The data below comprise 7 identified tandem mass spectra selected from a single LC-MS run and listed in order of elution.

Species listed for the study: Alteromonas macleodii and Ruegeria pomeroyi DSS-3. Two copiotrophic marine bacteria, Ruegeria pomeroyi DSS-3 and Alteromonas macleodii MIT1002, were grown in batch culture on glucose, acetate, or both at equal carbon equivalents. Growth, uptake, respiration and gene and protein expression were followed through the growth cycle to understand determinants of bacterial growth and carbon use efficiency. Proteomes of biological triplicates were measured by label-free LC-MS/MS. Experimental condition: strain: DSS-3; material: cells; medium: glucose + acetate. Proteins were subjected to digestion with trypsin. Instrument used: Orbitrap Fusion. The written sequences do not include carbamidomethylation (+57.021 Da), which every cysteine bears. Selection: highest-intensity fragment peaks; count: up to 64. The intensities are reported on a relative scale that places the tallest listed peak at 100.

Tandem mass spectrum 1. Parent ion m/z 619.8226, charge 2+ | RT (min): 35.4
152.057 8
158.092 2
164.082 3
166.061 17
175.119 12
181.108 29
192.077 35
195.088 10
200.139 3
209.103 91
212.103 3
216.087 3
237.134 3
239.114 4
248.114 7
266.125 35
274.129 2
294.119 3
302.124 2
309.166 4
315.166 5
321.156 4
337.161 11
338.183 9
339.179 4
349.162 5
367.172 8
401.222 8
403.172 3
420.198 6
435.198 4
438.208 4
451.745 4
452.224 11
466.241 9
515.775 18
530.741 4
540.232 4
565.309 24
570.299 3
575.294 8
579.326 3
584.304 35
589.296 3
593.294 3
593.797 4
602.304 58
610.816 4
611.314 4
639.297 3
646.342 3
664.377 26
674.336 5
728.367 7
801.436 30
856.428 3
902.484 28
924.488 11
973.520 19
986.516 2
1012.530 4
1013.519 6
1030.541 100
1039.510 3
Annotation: 158.092: y1-17; 175.119: y1; 181.108: a2; 195.088: int HG; 209.103: b2; 237.134: int HV; 239.114: int TH; 248.114: b3-18; 266.125: b3; 309.166: a4; 321.156: y2-17; 337.161: b4; 338.183: y2; 367.172: int HGAT; 401.222: y6^2; 420.198: b5-18; 435.198: y3-17; 438.208: b5; 451.745: y7^2; 452.224: y3; 515.775: y9^2; 565.309: y4; 575.294: y10-18^2; 584.304: y10^2; 610.816: prec-18^2; 611.314: prec-17^2; 646.342: a7; 664.377: y5; 674.336: b7; 801.436: y6; 902.484: y7; 973.520: y8; 1012.530: y9-18; 1013.519: y9-17; 1030.541: y9
First choice: AHGATHVINYR
Posterior probability: 0.99
Measured neutral mass: 1237.631 Da

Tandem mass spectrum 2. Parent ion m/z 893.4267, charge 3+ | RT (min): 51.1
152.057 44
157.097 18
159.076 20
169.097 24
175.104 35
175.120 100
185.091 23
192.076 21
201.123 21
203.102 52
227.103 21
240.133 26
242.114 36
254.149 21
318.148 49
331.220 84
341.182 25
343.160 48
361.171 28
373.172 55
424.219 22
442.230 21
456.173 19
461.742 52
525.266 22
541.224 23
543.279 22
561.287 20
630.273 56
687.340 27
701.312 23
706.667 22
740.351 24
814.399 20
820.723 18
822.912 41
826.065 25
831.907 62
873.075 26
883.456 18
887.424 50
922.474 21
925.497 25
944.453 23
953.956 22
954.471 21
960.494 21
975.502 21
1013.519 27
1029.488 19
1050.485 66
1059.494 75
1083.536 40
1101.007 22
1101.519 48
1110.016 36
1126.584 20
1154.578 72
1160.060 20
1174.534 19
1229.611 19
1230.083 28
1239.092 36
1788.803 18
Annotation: 159.076: int TG; 175.104: a2; 175.120: y1; 185.091: b2-18; 201.123: int TV; 203.102: b2; 242.114: b3-18; 331.220: y2; 341.182: int DKP; 343.160: b4-18; 361.171: b4; 442.230: b5-18; 456.173: int PDQD; 461.742: y7^2; 543.279: b6-18; 561.287: b6; 822.912: y13-18^2; 826.065: y21^3; 831.907: y13^2; 887.424: prec-18^3; 922.474: y7; 944.453: y15-18^2; 1050.485: y17-18^2; 1059.494: y17^2; 1101.007: y18-18^2; 1101.519: y18-17^2; 1110.016: y18^2; 1174.534: b21^2; 1230.083: y21-17^2
First choice: TTGTVTPDQDKPRDEDAYELDRR
Posterior probability: 0.90
Measured neutral mass: 2677.258 Da

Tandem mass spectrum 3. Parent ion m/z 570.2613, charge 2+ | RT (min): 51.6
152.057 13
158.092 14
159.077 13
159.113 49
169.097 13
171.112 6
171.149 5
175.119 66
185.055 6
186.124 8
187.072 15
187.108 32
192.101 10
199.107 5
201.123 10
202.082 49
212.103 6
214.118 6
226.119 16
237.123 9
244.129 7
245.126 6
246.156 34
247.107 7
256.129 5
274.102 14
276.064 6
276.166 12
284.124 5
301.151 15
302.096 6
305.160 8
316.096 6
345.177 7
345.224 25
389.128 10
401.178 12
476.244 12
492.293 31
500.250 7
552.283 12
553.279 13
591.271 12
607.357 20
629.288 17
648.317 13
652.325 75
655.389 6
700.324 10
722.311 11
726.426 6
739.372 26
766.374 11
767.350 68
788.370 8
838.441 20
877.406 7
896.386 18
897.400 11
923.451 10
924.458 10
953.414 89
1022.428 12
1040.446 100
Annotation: 158.092: y1-17; 159.077: int GE-28; 159.113: a2; 169.097: b2-18; 171.112: int VA; 175.119: y1; 187.072: int GE; 187.108: b2; 226.119: b3-18; 244.129: b3; 246.156: y2; 274.102: int SGE; 276.064: int DC; 302.096: int GED; 345.224: y3; 389.128: int SGED; 492.293: y4; 652.325: y5; 767.350: y6; 896.386: y7; 953.414: y8; 1022.428: y9-18; 1040.446: y9
First choice: VSGEDCFVAR
Posterior probability: 0.99
Measured neutral mass: 1138.508 Da

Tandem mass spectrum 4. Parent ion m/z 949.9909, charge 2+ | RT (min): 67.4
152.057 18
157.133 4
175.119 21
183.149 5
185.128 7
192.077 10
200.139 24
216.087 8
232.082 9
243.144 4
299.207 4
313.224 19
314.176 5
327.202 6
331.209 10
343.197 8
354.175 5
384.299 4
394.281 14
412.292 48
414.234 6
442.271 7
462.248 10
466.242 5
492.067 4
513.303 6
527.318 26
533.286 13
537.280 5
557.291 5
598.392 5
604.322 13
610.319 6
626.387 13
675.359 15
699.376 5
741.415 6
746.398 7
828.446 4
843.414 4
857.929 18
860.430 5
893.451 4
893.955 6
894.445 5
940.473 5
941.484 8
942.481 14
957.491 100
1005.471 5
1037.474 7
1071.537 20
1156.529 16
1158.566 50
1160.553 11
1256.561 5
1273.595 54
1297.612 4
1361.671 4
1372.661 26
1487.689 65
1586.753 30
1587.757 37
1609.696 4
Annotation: 157.133: a2; 175.119: y1; 185.128: b2; 200.139: int AK; 299.207: int AKV; 313.224: b3; 331.209: y3; 343.197: int KVD; 354.175: int PNAA; 384.299: a4; 394.281: b4-18; 412.292: b4; 414.234: int AKVD; 462.248: y4; 527.318: b5; 533.286: y5; 598.392: a6; 604.322: y6; 626.387: b6; 675.359: y7; 741.415: b7; 746.398: y8; 828.446: b8; 843.414: y9-17; 857.929: y17^2; 893.451: y18^2; 893.955: y18^2 M+1; 940.473: y10-17; 941.484: prec-17^2; 942.481: b9; 957.491: y10; 1071.537: y11; 1158.566: y12; 1256.561: y13-17; 1273.595: y13; 1372.661: y14; 1487.689: y15; 1586.753: y16; 1587.757: y16 M+1
First choice: IAKVDVDSNPNAAAAMGVR
Posterior probability: 0.99
Measured neutral mass: 1897.967 Da

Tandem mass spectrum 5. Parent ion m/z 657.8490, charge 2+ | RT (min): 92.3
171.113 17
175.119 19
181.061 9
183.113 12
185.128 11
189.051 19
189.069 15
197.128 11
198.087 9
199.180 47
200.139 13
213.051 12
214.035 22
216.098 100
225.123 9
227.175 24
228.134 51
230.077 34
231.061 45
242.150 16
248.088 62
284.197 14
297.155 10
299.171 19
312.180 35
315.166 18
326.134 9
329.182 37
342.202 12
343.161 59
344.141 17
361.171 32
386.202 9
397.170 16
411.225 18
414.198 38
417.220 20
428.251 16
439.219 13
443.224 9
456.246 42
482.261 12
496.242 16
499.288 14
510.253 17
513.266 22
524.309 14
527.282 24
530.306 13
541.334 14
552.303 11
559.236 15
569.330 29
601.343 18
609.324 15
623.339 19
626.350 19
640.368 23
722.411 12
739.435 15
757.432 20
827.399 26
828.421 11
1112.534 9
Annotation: 199.180: a2; 227.175: b2; 230.077: y2-18; 231.061: y2-17; 248.088: y2; 284.197: int IAV; 297.155: int VSQ-18; 299.171: int NIA; 315.166: int VSQ; 329.182: int SQL; 342.202: b3; 343.161: y3-18; 344.141: y3-17; 361.171: y3; 386.202: int AVSQ; 414.198: int DNIA; 428.251: a4; 439.219: b4-17; 443.224: int SQLN; 456.246: b4; 541.334: a5; 552.303: b5-17; 559.236: y5-17; 569.330: b5; 623.339: b6-17; 640.368: b6; 722.411: b7-17; 739.435: b7
First choice: LIDNIAVSQLND
Posterior probability: 0.99
Measured neutral mass: 1313.683 Da

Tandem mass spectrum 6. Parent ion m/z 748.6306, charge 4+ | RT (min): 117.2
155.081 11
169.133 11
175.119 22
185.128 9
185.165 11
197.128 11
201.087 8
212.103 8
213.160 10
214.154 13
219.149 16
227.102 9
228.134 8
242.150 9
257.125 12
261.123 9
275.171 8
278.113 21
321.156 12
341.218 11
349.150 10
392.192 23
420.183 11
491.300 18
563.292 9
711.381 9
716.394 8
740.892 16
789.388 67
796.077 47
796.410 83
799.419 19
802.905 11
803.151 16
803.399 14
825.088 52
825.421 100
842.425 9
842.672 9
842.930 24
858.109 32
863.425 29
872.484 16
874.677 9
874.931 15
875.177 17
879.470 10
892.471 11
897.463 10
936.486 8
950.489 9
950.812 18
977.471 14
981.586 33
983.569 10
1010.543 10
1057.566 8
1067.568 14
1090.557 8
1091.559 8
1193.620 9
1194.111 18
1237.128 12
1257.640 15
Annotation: 175.119: y1; 257.125: b4; 278.113: int GGY; 349.150: int AGGY; 563.292: y5; 789.388: y7; 796.077: y21^3; 796.410: y21^3 M+1; 825.088: y22^3; 825.421: y22^3 M+1; 858.109: y23^3; 936.486: y16-17^2; 1193.620: y21^2; 1237.128: y22^2
First choice: AAGGYVSPEAEAVLFEALRRDPEYGPAR
Posterior probability: 0.90
Measured neutral mass: 2990.493 Da
Apparently also in the isolation window: IVQIGTPTEIVLNPVDDYVR [z=3] - 213.160: b2; 341.218: b3; 863.425: y7; 977.471: y8; 1090.557: y9

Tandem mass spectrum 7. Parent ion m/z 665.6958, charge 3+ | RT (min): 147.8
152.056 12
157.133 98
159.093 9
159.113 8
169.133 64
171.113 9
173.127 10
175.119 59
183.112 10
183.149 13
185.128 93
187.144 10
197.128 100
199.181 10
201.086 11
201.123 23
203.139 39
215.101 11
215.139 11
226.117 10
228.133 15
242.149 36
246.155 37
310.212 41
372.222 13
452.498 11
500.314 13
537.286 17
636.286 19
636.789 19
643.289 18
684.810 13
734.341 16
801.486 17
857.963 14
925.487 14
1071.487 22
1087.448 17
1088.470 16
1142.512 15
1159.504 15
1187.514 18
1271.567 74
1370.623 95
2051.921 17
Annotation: 157.133: a2; 169.133: int VP-28; 171.113: int LG; 185.128: b2; 197.128: int VP; 201.086: int AE; 203.139: y2; 242.149: b3; 310.212: int PVL; 636.286: b12^2; 636.789: b12^2 M+1; 734.341: b14^2; 1071.487: b10; 1142.512: b11; 1271.567: b12; 1370.623: b13
First choice: ALGAEVFHDMAEVPVLLAL
Posterior probability: 0.90
Measured neutral mass: 1994.066 Da